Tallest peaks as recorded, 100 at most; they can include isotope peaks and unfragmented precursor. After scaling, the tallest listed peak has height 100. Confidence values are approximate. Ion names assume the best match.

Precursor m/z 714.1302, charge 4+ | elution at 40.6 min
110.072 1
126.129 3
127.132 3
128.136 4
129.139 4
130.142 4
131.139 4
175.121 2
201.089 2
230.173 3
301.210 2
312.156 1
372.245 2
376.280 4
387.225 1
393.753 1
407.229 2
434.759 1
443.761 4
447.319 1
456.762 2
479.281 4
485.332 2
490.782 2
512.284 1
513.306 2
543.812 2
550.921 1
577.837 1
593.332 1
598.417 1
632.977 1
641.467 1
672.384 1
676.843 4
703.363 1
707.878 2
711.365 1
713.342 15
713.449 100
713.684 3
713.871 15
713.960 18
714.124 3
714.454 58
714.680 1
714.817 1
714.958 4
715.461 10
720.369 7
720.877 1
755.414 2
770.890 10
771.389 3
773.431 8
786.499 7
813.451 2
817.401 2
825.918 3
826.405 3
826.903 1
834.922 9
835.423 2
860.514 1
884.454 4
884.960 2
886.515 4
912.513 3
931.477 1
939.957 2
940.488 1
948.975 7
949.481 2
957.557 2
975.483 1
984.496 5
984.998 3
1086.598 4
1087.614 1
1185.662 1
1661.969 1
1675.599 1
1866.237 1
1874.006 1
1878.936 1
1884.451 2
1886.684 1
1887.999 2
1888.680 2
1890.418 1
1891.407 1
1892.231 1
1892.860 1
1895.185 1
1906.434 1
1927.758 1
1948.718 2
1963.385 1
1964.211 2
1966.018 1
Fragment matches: 175.12 y1 +R, 312.16 y4++ +WFD, 490.78 y5++ +K[TMT6plex], 676.84 y9++, 720.37 y10++ +S, 770.89 y11++ +T, 834.92 y12++ +Q, 884.45 y13++ +V, 948.98 y14++ +E, 632.98 y14+++, 984.50 y15++ +A, 672.38 b4, 773.43 b5 +T, 886.52 b6 +I, 957.56 b7 +A, 1086.60 b8 +E, 1185.66 b9 +V, 711.37 y10-H2O++, 825.92 y12-H2O++, 826.41 y12-NH3++, 1878.94 y14-H2O, 939.96 y14-H2O++, 975.48 y15-H2O++, 755.41 b5-H2O, 714.12 precursor++++, 201.09 int AE, 230.17 cleaved tag, 126.13 reporter, 127.13 reporter, 128.14 reporter, 129.14 reporter, 130.14 reporter, 131.14 reporter, 720.88 y10++ 13C, 771.39 y11++ 13C, 826.90 y12-NH3++ 13C, 835.42 y12++ 13C, 884.96 y13++ 13C, 949.48 y14++ 13C, 985.00 y15++ 13C
Likeliest peptide: [TMT6plex]-LVDDTIAEVQTSGEADK[TMT6plex]WFDR (0.99)
Chemical formula: C120[13C]8H199N29[15N]2O42 | Calculated mass: 2852.4598 Da | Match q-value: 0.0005 | Measured neutral mass: 2852.492 Da | Residues whose order the peaks leave open: L1-D4, G13-D16, W18-D20

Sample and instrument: Proteins were cut into peptides with trypsin. Method used for fragmentation: HCD.